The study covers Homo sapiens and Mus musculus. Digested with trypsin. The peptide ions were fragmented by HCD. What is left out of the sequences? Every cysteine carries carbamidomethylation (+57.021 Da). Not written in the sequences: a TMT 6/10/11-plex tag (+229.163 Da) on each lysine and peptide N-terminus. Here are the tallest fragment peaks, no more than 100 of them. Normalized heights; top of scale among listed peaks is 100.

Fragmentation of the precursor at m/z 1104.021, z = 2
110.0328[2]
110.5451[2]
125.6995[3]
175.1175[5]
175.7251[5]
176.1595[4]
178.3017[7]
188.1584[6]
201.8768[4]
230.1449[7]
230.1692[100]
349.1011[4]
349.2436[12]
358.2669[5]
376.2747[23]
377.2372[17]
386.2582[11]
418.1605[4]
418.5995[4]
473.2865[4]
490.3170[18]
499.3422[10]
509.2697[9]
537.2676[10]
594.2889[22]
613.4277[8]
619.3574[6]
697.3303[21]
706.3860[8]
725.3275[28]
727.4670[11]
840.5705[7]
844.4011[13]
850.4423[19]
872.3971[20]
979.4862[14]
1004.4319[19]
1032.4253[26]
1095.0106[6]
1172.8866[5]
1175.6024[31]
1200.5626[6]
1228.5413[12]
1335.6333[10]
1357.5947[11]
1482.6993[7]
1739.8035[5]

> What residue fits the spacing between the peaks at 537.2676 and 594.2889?
The residue matching the gap of 57.0213 is glycine (G), residue mass 57.0215.

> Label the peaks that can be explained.
y1 +K at 376.2747 | y2 +N at 490.3170 | y3 +E at 619.3574 | y4 +S at 706.3860 | y6 +GS at 850.4423 | y7 +E at 979.4862 | y9 +PV at 1175.6024 | y10 +C at 1335.6333 | y11 +F at 1482.6993 | b1 +F at 377.2372 | b2 +C at 537.2676 | b3 +G at 594.2889 | b4 +M at 725.3275 | b5 +F at 872.3971 | b6 +C at 1032.4253 | b8 +PV at 1228.5413 | b9 +E at 1357.5947 | y2-NH3 at 473.2865 | a1 at 349.2436 | a2 at 509.2697 | a4 at 697.3303 | a5 at 844.4011 | a6 at 1004.4319 | p-H2O²⁺ at 1095.0106 | internal-CGM at 349.1011 | intact tag at 230.1692

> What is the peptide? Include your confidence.
- FCGMFCPVEGSSENK	0.99